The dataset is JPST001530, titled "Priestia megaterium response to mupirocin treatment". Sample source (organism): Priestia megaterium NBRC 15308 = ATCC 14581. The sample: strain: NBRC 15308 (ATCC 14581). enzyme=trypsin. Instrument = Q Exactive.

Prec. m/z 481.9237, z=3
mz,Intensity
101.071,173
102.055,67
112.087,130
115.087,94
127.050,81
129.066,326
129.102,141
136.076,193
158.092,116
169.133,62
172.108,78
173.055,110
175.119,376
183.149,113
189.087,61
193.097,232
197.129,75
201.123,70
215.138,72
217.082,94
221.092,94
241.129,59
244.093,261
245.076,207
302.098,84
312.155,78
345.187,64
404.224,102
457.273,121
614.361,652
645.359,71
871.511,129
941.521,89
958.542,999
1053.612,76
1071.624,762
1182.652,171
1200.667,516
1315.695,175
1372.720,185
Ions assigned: 958.54 [y9] | 1071.62 [y10] | 614.36 [y6] | 1200.67 [y11] | 175.12 [y1] | 129.07 [b2] | 244.09 [b3] | 245.08 [internal-DE] | 1372.72 [y13] | 1315.70 [y12] | 101.07 [a2] | 1182.65 [y11-H2O] | 112.09 [R-NH3 immonium] | 871.51 [y8] | 158.09 [y1-NH3] | 173.06 [internal-GD] | 404.22 [y4] | 217.08 [internal-DE-CO] | 941.52 [y9-NH3] | 302.10 [internal-GDE] | 1053.61 [y10-H2O] | 201.12 [internal-IS] | 102.06 [E immonium] | 345.19 [internal-STR] | 189.09 [internal-ST]
Possible identities:
#1 AGDEISTRPIAGTR, probability 0.99
Calculated monoisotopic mass: 1442.7478 Da
Backbone bonds with an ion: 9 of 13
Source protein: Aminodeoxychorismate synthase component 1 (pabB, A0A0B6AJ82)
Location: 273-286
Residues whose order the peaks leave open: T7-R8, P9-I10, A11-T13